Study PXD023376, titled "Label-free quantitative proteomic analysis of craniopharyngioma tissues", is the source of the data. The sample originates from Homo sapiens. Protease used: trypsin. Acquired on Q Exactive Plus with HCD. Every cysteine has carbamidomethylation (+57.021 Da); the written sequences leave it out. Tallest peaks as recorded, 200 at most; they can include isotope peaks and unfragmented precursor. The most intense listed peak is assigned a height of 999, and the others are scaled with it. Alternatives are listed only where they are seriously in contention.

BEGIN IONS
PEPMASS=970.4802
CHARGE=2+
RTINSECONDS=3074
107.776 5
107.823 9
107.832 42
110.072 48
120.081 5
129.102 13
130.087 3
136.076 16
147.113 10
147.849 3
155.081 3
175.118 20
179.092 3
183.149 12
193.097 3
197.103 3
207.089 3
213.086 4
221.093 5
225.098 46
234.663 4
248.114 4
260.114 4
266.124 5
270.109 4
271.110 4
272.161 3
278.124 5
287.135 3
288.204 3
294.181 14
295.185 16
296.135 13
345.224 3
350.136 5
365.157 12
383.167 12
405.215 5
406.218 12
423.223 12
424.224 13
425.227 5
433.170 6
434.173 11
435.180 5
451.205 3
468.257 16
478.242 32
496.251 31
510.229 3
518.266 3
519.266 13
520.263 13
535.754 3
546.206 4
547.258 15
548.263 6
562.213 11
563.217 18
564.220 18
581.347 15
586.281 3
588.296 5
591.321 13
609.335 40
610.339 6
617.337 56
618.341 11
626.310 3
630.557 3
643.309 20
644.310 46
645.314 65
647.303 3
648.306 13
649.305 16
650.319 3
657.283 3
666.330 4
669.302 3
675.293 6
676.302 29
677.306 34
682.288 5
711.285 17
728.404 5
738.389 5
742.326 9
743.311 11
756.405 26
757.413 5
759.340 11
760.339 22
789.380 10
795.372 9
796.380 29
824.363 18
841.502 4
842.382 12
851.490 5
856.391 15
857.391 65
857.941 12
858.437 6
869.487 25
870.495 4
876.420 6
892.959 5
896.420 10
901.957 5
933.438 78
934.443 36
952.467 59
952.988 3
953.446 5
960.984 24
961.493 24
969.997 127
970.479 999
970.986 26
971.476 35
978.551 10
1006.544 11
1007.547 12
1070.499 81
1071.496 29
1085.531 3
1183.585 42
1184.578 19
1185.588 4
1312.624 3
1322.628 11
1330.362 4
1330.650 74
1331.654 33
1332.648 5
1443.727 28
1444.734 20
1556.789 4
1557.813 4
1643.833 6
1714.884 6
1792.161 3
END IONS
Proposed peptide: HSASLIFLHGSGDSGQGLR at M+1 (confidence 90%)
Modifications: none
Calculated mass: 1937.9708 Da
Matched intensity: 36%
From protein: Lysophospholipase-like protein 1 (LYPLAL1, Q5VWZ2)
Taxon: Homo sapiens
Precursor neutral mass: 1938.946 Da (M+1 peak)
Residues the ladder does not order: H1-S2, G12-D13, S14-Q16
Annotation: Imm-H (110.072) | Imm-F (120.081) | y1 (175.118) | a2 (197.103) | b2-H2O (207.089) | b2 (225.098) | internal ASL (272.161) | b3-H2O (278.124) | y2 (288.204) | b3 (296.135) | y3 (345.224) | b4-H2O (365.157) | b4 (383.167) | a5 (468.257) | b5-H2O (478.242) | b5 (496.251) | y11 2+ (535.754) | b6-H2O (591.321) | b6 (609.335) | b6 iso1 (610.339) | y6 (617.337) | y6 iso1 (618.341) | a7 (728.404) | b7-H2O (738.389) | b7 (756.405) | b7 iso1 (757.413) | y8 (789.380) | y17 2+ (857.941) | y17 2+ iso1 (858.437) | b8 (869.487) | b8 iso1 (870.495) | y9 (876.420) | y18-NH3 2+ (892.959) | y10 (933.438) | y10 iso1 (934.443) | precursor-H2O 2+ (960.984) | precursor-H2O 2+ iso1 (961.493) | precursor 2+ (969.997) | a9 (978.551) | b9 (1006.544) | b9 iso1 (1007.547) | y11 (1070.499) | y11 iso1 (1071.496) | y12 (1183.585) | y13-H2O (1312.624) | b13 (1322.628) | y13 (1330.650) | y13 iso1 (1331.654) | y13 iso2 (1332.648) | y14 (1443.727) | y14 iso1 (1444.734) | y16 (1643.833) | y17 (1714.884)